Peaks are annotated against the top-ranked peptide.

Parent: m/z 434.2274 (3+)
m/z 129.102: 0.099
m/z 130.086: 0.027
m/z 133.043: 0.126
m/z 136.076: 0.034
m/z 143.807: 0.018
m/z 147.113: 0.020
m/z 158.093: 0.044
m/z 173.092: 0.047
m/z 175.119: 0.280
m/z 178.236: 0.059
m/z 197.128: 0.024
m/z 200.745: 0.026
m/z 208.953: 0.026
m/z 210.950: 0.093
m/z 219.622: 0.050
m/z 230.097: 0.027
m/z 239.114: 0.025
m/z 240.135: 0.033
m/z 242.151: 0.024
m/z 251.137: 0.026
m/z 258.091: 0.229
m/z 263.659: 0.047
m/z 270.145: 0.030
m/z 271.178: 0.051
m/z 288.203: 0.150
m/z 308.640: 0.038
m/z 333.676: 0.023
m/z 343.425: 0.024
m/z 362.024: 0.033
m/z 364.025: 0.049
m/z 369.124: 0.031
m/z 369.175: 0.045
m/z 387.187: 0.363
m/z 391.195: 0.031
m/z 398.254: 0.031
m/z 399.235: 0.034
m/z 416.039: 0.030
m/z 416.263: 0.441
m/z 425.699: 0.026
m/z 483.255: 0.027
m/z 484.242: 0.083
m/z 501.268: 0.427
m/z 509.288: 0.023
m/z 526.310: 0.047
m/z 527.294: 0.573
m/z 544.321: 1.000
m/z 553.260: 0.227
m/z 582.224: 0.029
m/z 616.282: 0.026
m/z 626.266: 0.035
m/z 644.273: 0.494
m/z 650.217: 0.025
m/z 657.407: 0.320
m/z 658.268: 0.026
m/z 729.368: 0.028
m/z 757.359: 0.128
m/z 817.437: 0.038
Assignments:
* 175.119 = y1+ +R
* 288.203 = y2+ +I
* 416.263 = y3+ +Q
* 544.321 = y4+ +Q
* 657.407 = y5+ +I
* 817.437 = y6+ +C[+57.0215]
* 387.187 = b3+ +KEE
* 484.242 = b4+ +P
* 644.273 = b5+ +C[+57.0215]
* 757.359 = b6+ +I
* 158.093 = y1-NH3+
* 271.178 = y2-NH3+
* 398.254 = y3-H2O+
* 399.235 = y3-NH3+
* 526.310 = y4-H2O+
* 527.294 = y4-NH3+
* 240.135 = b2-H2O+
* 369.175 = b3-H2O+
* 626.266 = b5-H2O+
* 616.282 = a5+
* 230.097 = internal-PC[+57.0215]-CO
* 242.151 = internal-IQ
* 258.091 = internal-PC[+57.0215]
* 133.043 = imm. C(cam)
Call: KEEPC[+57.0215]IQQIR
Estimated confidence: confident, 99%
Chemical formula: C54H93N17O18S
Precursor mass error: -0.1 ppm
Bonds covered: 7 of 9
Observed mass: 1299.660 Da

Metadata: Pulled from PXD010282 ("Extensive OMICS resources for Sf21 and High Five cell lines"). The study's record names Spodoptera frugiperda and Trichoplusia ni. Experimental condition: strain: High Five; material: cells; extract: tryptic peptides, high pH reversed-phase prefractionated; method: MaxQuant Andromeda peak list, HCD FTMS. Proteins were subjected to digestion with trypsin. Note that fragments of known charge are reported as if singly charged.